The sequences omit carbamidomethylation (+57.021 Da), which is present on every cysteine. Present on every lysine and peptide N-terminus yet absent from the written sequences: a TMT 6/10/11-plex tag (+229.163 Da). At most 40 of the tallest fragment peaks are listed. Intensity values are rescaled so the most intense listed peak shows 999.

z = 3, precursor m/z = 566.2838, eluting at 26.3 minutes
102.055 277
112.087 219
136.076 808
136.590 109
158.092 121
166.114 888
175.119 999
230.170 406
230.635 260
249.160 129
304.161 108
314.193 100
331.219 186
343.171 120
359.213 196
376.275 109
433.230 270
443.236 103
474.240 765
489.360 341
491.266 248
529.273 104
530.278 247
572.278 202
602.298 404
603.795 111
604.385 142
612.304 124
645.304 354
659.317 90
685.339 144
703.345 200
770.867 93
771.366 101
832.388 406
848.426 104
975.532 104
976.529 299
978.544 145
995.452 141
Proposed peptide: EDQTEYLEERR - 99%
PTMs: only the fixed ones
Formula: C68[13C]4H114N19[15N]O27
Monoisotopic mass: 1695.8267 Da
Matched intensity: 72%
Bond coverage: 9 of 10
Precursor neutral mass: 1695.830 Da
Peak identities:
  175.119 y1
  166.114 y2(2+)
  136.076 Y immonium
  474.240 b2
  230.170 cleaved tag
  832.388 b5
  602.298 b3
  102.055 E immonium
  433.230 y6(2+)
  230.635 y3(2+)
  112.087 R-NH3 immonium
  572.278 y4-NH3
  703.345 b4
  359.213 b1
  331.219 y2
  685.339 b4-H2O
  995.452 b6
  612.304 y9(2+)
  158.092 y1-NH3
  603.795 y9-NH3(2+)
  848.426 y6-NH3
  443.236 y3-NH3
  314.193 y2-NH3

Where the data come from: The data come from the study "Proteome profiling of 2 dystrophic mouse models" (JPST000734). organism=Mus musculus. Recorded for this sample: strain: C57BL/6 background; material: tibialis anterior muscle; health: mixed: healthy and Duchenne muscular dystrophy models; time: 16 weeks of age; multiplexed genotypes: wild type, mdx, mdx52 (3 mice each); fraction: IEF fraction 28. Enzymatic digestion was performed using trypsin. Precursors were fragmented using HCD; instrument: Q Exactive.